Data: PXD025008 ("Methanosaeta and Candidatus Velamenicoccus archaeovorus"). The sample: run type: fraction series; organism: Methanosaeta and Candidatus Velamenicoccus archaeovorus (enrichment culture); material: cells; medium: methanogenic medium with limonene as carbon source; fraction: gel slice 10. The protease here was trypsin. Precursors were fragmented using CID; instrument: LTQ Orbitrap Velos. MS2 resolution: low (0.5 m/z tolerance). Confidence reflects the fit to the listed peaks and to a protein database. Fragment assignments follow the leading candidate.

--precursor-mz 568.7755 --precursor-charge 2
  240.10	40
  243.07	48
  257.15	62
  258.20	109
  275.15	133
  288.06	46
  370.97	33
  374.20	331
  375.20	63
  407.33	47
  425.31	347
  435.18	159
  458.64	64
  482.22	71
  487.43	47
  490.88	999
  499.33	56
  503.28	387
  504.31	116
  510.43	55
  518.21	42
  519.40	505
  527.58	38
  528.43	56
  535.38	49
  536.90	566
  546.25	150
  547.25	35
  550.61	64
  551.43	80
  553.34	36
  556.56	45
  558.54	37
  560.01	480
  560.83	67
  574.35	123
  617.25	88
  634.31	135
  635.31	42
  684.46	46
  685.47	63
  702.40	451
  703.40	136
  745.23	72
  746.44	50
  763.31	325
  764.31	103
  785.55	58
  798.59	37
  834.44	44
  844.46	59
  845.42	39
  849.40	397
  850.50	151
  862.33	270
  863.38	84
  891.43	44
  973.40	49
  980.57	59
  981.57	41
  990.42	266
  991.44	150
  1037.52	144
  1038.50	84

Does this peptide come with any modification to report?
Modified: yes (oxidation on M4).

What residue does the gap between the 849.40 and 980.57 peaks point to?
The step is 131.17; methionine (M) has residue mass 131.04 and matches it.

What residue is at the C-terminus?
Lysine, written K.

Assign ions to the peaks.
275.15 y_2 +QK, 374.20 y_3 +V, 503.28 y_4 +E, 574.35 y_5 +A, 702.40 y_6 +Q, 849.40 y_7 +M(ox), 425.31 y_7++, 980.57 y_8 +M, 490.88 y_8++, 1037.52 y_9 +G, 519.40 y_9++, 288.06 b_3 +VGM, 435.18 b_4 +M(ox), 634.31 b_6 +QA, 763.31 b_7 +E, 862.33 b_8 +V, 990.42 b_9 +Q, 257.15 y_2-H2O, 258.20 y_2-NH3, 546.25 b_5-NH3, 617.25 b_6-NH3, 745.23 b_7-H2O, 844.46 b_8-H2O, 973.40 b_9-NH3, 560.01 precursor-H2O++, 375.20 y_3 isotope, 504.31 y_4 isotope, 547.25 b_5-NH3 isotope, 635.31 b_6 isotope, 703.40 y_6 isotope, 764.31 b_7 isotope, 850.50 y_7 isotope, 863.38 b_8 isotope, 981.57 y_8 isotope, 991.44 b_9 isotope, 1038.50 y_9 isotope

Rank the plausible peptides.
VGMM(ox)QAEVQK
Assignment confidence: firm